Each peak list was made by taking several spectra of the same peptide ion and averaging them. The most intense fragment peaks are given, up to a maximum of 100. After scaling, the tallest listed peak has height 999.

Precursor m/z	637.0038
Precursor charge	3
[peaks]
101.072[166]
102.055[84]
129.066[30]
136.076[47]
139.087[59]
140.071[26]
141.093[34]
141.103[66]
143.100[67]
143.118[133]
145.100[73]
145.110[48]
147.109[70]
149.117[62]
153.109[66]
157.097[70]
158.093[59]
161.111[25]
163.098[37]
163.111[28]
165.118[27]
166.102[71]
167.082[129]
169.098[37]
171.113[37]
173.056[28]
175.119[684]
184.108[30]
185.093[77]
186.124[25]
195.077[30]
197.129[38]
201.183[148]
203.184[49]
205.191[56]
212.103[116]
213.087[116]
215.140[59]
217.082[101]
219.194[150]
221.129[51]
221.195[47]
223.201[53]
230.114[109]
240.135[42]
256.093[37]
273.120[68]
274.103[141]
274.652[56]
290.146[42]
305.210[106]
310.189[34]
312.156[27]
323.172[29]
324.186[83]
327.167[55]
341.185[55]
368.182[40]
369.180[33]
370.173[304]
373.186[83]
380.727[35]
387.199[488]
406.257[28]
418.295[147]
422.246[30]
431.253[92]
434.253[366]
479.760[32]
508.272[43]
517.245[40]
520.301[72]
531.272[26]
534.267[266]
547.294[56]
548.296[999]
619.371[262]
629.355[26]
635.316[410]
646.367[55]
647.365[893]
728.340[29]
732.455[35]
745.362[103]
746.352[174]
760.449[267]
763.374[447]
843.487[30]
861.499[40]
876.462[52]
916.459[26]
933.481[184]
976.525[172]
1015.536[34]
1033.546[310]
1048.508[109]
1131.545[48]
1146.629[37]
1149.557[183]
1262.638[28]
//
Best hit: [iTRAQ8plex]-ENVLTDGIQTFPDR (high)
Modified residues: an iTRAQ 8-plex tag on the N-terminus | Molecular formula: C76[13C]7H133N22[15N]O28 | Cleavages seen: 13 of 13 | Taxon: Escherichia coli
Annotated peaks:
  101.072 immonium Q
  102.055 immonium E
  143.118 GI-CO internal
  158.093 y1-NH3
  171.113 GI internal
  173.056 DG internal
  175.119 y1
  185.093 PD-CO internal
  197.129 LT-H2O internal
  212.103 QT-H2O internal
  213.087 PD internal
  215.140 LT internal
  217.082 TD internal
  230.114 QT internal
  256.093 TDG-H2O internal
  273.120 y2-NH3
  274.103 TDG internal
  290.146 y2
  305.210 cleaved tag
  370.173 y3-NH3
  373.186 y6-H2O++
  387.199 y3
  406.257 a1
  434.253 b1
  517.245 y4-NH3
  520.301 a2
  531.272 b2-NH3
  534.267 y4
  548.296 b2
  619.371 a3
  629.355 b3-H2O
  635.316 y5
  647.365 b3
  732.455 a4
  745.362 y6-H2O
  746.352 y6-NH3
  760.449 b4
  763.374 y6
  843.487 b5-H2O
  861.499 b5
  876.462 y7
  916.459 y8-NH3
  933.481 y8
  976.525 b6
  1015.536 b7-H2O
  1033.546 b7
  1048.508 y9
  1131.545 y10-H2O
  1146.629 b8
  1149.557 y10
  1262.638 y11

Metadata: Taxonomy: Escherichia coli. Which fragmentation method? HCD.